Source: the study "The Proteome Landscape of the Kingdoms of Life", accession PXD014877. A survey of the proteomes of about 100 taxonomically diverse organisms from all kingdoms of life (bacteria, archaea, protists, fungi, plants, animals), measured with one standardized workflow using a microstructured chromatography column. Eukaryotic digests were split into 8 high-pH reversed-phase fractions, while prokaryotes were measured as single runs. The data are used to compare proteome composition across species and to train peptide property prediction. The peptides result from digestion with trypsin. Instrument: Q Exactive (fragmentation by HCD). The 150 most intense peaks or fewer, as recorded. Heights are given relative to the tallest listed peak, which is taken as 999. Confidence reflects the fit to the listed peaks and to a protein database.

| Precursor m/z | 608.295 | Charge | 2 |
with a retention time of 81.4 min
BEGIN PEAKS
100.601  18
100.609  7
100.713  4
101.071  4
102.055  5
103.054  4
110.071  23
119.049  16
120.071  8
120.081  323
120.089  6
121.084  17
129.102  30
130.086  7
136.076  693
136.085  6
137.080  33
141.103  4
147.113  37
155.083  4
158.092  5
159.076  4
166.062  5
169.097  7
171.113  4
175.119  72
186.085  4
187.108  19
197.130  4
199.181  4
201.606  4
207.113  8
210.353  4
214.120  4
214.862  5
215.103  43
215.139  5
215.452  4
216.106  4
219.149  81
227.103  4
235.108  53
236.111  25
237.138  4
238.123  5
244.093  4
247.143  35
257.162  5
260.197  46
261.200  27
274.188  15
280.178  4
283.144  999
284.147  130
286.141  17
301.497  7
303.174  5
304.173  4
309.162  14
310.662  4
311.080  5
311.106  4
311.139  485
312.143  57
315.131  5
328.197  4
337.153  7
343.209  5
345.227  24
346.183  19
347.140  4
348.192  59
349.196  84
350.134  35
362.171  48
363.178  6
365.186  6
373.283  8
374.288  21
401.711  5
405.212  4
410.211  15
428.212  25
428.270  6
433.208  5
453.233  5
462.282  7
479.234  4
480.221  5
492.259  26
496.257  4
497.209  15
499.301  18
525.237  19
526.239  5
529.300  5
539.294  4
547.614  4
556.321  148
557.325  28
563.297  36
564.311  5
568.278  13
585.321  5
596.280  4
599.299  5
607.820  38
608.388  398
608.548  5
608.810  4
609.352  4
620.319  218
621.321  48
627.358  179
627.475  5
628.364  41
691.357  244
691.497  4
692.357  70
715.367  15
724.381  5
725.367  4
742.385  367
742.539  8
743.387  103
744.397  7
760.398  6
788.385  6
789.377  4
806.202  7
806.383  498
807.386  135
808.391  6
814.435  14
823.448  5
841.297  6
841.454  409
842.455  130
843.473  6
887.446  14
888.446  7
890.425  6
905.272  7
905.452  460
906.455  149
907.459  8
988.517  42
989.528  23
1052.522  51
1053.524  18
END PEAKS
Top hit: YFVDAGAM(ox)AVR
ID confidence: very strong, 99%
Monoisotopic mass: 1214.5754 Da | Share of listed intensity explained: 83% | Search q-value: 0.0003 | From protein: T-complex protein 1 subunit alpha (TCP1, Q5ZMG9) | Protein's organism: Gallus gallus | Measured neutral mass: 1214.575 Da
Peak assignments: 283.14 a2, 136.08 Imm-Y, 806.38 y8, 311.14 b2, 905.45 y9, 841.45 y9-CH4SO, 742.39 y8-CH4SO, 120.08 Imm-F, 691.36 y7, 620.32 y6, 627.36 y7-CH4SO, 906.46 y9 13C, 556.32 y6-CH4SO, 807.39 y8 13C, 284.15 a2 13C, 842.46 y9-CH4SO 13C, 743.39 y8-CH4SO 13C, 219.15 internal-FV-CO, 175.12 y1, 692.36 y7 13C, 312.14 b2 13C, 1052.52 y10, 362.17 internal-FVD, 621.32 y6 13C, 215.10 internal-VD, 988.52 y10-CH4SO, 628.36 y7-CH4SO 13C, 563.30 y5, 247.14 internal-FV, 137.08 Imm-Y 13C, 557.33 y6-CH4SO 13C, 492.26 y4, 345.23 y3, 989.53 y10-CH4SO 13C, 187.11 internal-VD-CO, 525.24 b4, 346.18 y7++, 1053.52 y10 13C, 499.30 y5-CH4SO, 286.14 internal-VDA, 121.08 Imm-F 13C, 274.19 y2, 410.21 b3, 887.45 y9-H2O, 907.46 y9 13C2, 888.45 y9-H2O 13C, 808.39 y8 13C2, 363.18 internal-FVD 13C, 433.21 internal-FVDA, 453.23 y9++, 315.13 internal-DAGA, 257.16 y2-NH3, 158.09 y1-NH3, 526.24 b4 13C, 347.14 internal-AGAM(ox), 244.09 internal-DAG, 171.11 internal-AV, 216.11 internal-VD 13C, 328.20 y3-NH3, 310.66 y6++